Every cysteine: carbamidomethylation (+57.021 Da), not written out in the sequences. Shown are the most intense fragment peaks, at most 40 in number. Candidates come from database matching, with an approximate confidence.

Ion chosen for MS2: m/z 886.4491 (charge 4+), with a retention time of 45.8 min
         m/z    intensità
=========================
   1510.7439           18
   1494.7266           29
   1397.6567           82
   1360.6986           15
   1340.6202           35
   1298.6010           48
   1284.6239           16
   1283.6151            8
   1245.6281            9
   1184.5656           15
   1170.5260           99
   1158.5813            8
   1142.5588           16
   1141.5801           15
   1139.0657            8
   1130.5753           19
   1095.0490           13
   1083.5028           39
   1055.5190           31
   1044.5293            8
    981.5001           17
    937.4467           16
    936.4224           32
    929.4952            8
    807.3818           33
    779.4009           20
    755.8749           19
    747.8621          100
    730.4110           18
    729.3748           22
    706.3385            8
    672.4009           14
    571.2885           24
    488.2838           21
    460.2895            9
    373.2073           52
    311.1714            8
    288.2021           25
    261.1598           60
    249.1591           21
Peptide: [Acetyl]-GEEGHDPKEPEQLRKLFIGGLSFETTDDSLR, good, 90%
Elemental formula: C154H240N42O54; Monoisotopic mass: 3541.7325 Da; Precursor error: +9.8 ppm; Intensity explained: 40%; Bond coverage: 10 of 30; From protein: Heterogeneous nuclear ribonucleoprotein A3 (HNRNPA3, P51991); Residues: 22-52; Species: Homo sapiens; Order not shown by the fragments: G1-F17, T26-S29, L30-R31
Explained peaks: 288.2021 -> y2, 706.3385 -> y6, 807.3818 -> y7, 936.4224 -> y8, 1083.5028 -> y9, 1170.5260 -> y10, 1283.6151 -> y11, 1340.6202 -> y12, 1397.6567 -> y13, 1510.7439 -> y14, 755.8749 -> y14(2+), 1130.5753 -> b20(2+)

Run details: The sample under study is from Homo sapiens. Sample details: run type: fraction series; strain: MHCC97H; material: cells; health: hepatocellular carcinoma; method: Q Exactive, data-dependent LC-MS/MS; fraction: fraction 13. MS/MS fragmentation: HCD.